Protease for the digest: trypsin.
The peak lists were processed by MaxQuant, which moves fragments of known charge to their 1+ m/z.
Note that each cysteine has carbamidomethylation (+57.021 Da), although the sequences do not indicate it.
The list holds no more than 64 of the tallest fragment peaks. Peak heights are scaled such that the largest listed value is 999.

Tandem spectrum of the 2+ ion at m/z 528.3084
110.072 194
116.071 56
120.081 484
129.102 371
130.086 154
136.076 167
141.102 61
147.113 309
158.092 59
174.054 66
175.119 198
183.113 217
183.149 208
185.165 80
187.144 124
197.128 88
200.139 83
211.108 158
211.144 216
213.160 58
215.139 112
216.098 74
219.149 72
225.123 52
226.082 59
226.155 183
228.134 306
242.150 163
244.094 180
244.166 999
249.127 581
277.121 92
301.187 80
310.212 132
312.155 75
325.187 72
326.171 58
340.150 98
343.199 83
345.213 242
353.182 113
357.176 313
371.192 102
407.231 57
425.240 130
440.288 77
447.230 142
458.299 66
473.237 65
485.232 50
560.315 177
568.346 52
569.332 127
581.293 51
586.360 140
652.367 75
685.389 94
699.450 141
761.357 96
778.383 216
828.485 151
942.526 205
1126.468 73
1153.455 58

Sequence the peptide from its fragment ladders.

For precursor m/z 528.3084 and charge 2+: neutral mass 1054.602 Da.

y ladder (C-terminus first), start = water + proton (19.018):
y1 147.113: +128.095 = K
y2 244.166: +97.053 = P
y3 345.213: +101.047 = T
y4 458.299: +113.086 = L/I
y5 586.360: +128.061 = Q
y7 828.485: +242.125 = possibly E + L/I, or K + N
y8 942.526: +114.041 = N
Beyond the last y ion, up to the whole peptide (MH+): 113.08 = L/I

b series (read from the N-terminus; start 1.007, a proton):
b2 228.134: +227.127 = possibly A + R, or L/I + N, or Q + V
b3 357.176: +129.042 = E

From b 357.176, y 586.360 and the neutral mass: 113.08 = L/I

Record: peptide INEIQLTPK, matched; mass 1054.602 Da, calculated. The masses do not tell L from I, so that choice is not read from the ladders.

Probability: 99%
Ion assignments:
y2 244.166
y1-H2O 129.102
b3 357.176
y1 147.113
b2 228.134
y3 345.213
y8 942.526
y2-H2O 226.155
b2-NH3 211.108
y1-NH3 130.086
y7 828.485
y5 586.360
y5-NH3 569.332
EIQ-H2O internal 353.182
EIQ internal 371.192
b3-NH3 340.150
QLT internal 343.199
a2 200.139
y4-H2O 440.288
QLT-H2O internal 325.187
y4 458.299
y5-H2O 568.346
b5-NH3 581.293
NEIQ internal 485.232